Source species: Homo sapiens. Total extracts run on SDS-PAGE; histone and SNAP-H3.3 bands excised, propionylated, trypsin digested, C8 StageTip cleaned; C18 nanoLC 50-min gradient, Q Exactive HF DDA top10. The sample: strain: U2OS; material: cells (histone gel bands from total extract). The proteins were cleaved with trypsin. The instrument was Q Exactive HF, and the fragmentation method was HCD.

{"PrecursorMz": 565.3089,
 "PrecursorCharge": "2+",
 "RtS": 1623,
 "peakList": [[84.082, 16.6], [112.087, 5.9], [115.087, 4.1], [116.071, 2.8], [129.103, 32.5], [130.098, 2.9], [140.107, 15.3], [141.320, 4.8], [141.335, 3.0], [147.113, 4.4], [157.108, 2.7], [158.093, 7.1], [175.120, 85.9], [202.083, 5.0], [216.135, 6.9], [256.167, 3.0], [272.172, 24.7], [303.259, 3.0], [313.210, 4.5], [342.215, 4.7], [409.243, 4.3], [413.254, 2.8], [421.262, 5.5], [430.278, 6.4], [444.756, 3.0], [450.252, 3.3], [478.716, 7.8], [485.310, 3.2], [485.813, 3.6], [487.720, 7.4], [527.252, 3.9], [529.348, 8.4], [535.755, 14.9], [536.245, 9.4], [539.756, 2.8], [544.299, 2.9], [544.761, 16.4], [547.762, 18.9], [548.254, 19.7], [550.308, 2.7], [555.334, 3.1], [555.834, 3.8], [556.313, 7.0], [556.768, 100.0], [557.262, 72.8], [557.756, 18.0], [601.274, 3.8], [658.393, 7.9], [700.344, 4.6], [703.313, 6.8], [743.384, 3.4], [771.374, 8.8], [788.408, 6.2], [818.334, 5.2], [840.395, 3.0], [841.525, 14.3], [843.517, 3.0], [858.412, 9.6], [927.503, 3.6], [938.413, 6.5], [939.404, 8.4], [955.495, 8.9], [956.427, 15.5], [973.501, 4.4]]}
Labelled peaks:
y1	175.12
y3	430.28
y4	529.35
y5	658.39
b2	202.08
b5	601.27
b6	700.34
b7	771.37
b8	955.50
y1-18	157.11
y1-17	158.09
y2-17	342.22
y3-17	413.25
a7	743.38
a8	927.50
immonium R-17	112.09
Best match: SNNREVAK[+56.0262]R (prob. 90%)
Mods: propionylation on K8; Calculated mass: 1128.6000 Da; Precursor error: +2.9 ppm; Bonds covered: 6 of 8; Protein's organism: Homo sapiens; Precursor neutral mass: 1128.603 Da; Stretches of unproven order: S1-N2, N3-R4